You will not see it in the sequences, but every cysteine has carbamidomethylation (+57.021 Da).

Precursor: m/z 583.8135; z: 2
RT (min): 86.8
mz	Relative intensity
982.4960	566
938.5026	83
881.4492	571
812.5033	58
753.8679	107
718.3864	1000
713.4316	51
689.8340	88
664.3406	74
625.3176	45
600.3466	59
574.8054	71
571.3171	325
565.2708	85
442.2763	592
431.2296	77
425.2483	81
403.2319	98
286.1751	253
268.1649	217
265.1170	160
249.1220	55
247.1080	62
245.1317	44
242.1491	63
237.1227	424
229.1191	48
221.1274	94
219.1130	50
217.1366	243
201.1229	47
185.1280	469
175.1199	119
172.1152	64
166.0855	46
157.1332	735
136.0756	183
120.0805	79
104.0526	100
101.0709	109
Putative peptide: ALTYFEPGLR (confidence 99%)
Mods: none | Elemental formula: C55H83N13O15 | Precursor mass error: -0.6 ppm | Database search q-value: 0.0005 | Measured neutral mass: 1165.612 Da | Order not fixed by the main ion series: A1-L2, P7-L9
Explained peaks:
y1: 175.1199
y4: 442.2763
y5: 571.3171
y6: 718.3864
y7: 881.4492
y8: 982.4960
b2: 185.1280
b3: 286.1751
y4-17: 425.2483
b3-18: 268.1649
b4-18: 431.2296
a2: 157.1332
prec-18(2+): 574.8054
int. TY-28: 237.1227
int. TY-18: 247.1080
int. TY: 265.1170
F immonium: 120.0805
Y immonium: 136.0756

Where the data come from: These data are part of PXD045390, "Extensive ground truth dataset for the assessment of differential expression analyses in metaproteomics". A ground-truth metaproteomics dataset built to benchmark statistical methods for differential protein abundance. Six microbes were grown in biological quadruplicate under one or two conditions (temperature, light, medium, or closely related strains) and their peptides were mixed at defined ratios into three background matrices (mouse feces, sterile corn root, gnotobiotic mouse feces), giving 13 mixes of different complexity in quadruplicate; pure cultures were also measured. Digestion protease: trypsin. Fragmentation was carried out by HCD, with Orbitrap Exploris 480 as the instrument.